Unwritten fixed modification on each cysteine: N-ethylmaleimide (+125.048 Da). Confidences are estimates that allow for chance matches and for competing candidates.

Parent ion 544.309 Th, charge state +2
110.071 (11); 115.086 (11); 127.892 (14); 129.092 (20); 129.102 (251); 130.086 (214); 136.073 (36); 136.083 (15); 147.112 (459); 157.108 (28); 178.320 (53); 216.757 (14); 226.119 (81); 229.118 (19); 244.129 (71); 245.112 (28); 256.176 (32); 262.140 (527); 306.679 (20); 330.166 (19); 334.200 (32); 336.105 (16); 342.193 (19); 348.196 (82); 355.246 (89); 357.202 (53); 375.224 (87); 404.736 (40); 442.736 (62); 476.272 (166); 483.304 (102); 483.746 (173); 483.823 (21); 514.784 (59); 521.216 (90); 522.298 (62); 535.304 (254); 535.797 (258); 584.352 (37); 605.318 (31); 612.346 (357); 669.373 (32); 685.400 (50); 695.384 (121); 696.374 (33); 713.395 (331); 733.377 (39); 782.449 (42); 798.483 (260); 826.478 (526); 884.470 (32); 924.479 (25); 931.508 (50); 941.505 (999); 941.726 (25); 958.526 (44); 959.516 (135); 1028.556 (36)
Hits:
- RVVQETLDK (confidence 99%)
Formula: C46H82N14O16 | Share of listed intensity explained: 83% | Bond coverage: 8 of 8 | Precursor neutral mass: 1086.603 Da
What each peak is:
y(1)-H2O	129.102
y(1)-NH3	130.086
y(1)	147.112
internal-LD	229.118
y(2)-H2O	244.129
y(2)-NH3	245.112
b(2)	256.176
y(2)	262.140
b(5)(2+)	306.679
internal-TLD	330.166
b(6)-H2O(2+)	348.196
b(3)	355.246
b(6)(2+)	357.202
y(3)	375.224
b(7)-H2O(2+)	404.736
y(4)	476.272
b(4)	483.304
parent-H2O(2+)	535.304
parent-NH3(2+)	535.797
a(5)	584.352
y(5)	605.318
b(5)	612.346
a(6)	685.400
b(6)-H2O	695.384
b(6)-NH3	696.374
b(6)	713.395
y(6)	733.377
a(7)	798.483
b(7)	826.478
b(8)-NH3	924.479
y(8)	931.508
b(8)	941.505

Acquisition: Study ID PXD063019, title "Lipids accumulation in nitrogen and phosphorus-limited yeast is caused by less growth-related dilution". The study covers Yarrowia lipolytica and Rhodotorula toruloides. Sample conditions: strain: IFO0880; material: cells; method: label-free data-dependent acquisition, Orbitrap Fusion Lumos. Proteins were subjected to digestion with trypsin. Ion dissociation was performed by HCD.